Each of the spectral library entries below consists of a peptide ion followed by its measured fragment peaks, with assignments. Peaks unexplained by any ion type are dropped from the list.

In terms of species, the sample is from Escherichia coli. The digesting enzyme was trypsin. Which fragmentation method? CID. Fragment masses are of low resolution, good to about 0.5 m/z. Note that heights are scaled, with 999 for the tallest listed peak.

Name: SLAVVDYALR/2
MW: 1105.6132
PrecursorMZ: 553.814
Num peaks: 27
173.1 63 a2
175.1 32 y1
201.1 85 b2
272.1 183 b3
288.2 93 y2
343.2 93 a4
353.1 35 b4-H2O
359.1 56 y3
371.1 290 b4
372.1 33 b4 M+1
470.2 163 b5
471.4 36 b5 M+1
505.2 311 y4-NH3
522.3 110 y4
544.8 999 precursor-H2O++
637.2 289 y5
638.2 70 y5 M+1
736.3 676 y6
737.3 182 y6 M+1
748.3 37 b7
801.3 38 b8-H2O
819.3 79 b8
835.4 181 y7
836.3 61 y7 M+1
906.4 353 y8
907.4 95 y8 M+1
932.4 57 b9
Confidence: 99%

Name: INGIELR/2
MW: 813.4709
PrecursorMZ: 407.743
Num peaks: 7
175.0 27 y1
288.1 49 y2
380.2 35 b4-H2O
398.6 999 precursor-H2O++
417.2 102 y3
530.2 25 y4
587.2 48 y5
Confidence: 98%

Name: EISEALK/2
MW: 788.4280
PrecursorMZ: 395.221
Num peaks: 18
130.1 26 y1-NH3
147.1 131 y1
225.1 69 b2-H2O
260.2 74 y2
274.2 21 y5++
312.1 51 b3-H2O
331.2 238 y3
386.1 999 precursor-H2O++
441.1 107 b4-H2O
442.1 24 b4-H2O M+1
460.2 63 y4
461.1 14 y4 M+1
512.2 102 b5-H2O
513.1 28 b5-H2O M+1
547.2 182 y5
548.1 60 y5 M+1
625.2 260 b6-H2O
626.2 79 b6-H2O M+1
Confidence: 99%